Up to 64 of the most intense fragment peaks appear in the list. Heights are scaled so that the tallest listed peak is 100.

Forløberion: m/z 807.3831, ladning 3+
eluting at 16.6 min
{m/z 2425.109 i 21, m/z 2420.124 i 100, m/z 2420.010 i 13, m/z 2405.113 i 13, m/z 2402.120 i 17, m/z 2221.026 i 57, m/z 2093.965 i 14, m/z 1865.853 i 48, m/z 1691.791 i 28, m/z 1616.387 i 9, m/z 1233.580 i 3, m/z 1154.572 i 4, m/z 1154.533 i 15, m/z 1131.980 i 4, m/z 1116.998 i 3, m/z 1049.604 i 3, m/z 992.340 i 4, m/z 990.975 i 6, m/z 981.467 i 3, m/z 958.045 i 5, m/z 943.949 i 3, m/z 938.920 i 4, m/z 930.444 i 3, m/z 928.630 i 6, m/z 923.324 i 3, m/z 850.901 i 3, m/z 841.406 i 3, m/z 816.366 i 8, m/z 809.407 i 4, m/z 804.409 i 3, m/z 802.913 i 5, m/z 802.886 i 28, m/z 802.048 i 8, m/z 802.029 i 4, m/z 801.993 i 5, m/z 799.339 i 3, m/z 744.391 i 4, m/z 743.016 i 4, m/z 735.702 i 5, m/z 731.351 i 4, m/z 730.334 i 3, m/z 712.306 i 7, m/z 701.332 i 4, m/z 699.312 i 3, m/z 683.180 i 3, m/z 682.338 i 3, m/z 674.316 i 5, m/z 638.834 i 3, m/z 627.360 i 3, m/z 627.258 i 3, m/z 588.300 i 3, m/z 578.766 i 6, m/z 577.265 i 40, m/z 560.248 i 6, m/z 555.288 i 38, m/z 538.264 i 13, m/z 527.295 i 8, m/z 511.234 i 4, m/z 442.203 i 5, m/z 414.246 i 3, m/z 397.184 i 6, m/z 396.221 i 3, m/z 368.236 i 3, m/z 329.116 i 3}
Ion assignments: 577.27 [y11 2+] | 682.34 [y13 2+] | 802.89 [y16 2+] | 1691.79 [y17] | 1865.85 [y18] | 2221.03 [y21] | 442.20 [b4] | 555.29 [b5] | 816.37 [b7] | 1154.53 [b11] | 538.26 [b5-NH3] | 712.31 [b6-NH3] | 799.34 [b7-NH3] | 527.30 [a5] | 2420.12 [parent]
Peptide: AQQNLC(+71.04)SGPSPLPPEHSGTEGSR
Confidence in the match: 40%

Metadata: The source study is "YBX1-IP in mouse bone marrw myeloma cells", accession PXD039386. Sample source (organism): Mus musculus. Sample details: material: bone marrow myeloma cells; treatment: immunoprecipitation with anti-YBX1 antibody; extract: YBX1 immunoprecipitate, in-gel trypsin digest. enzyme=trypsin. Fragment spectra were generated by CID and measured on Q Exactive HF.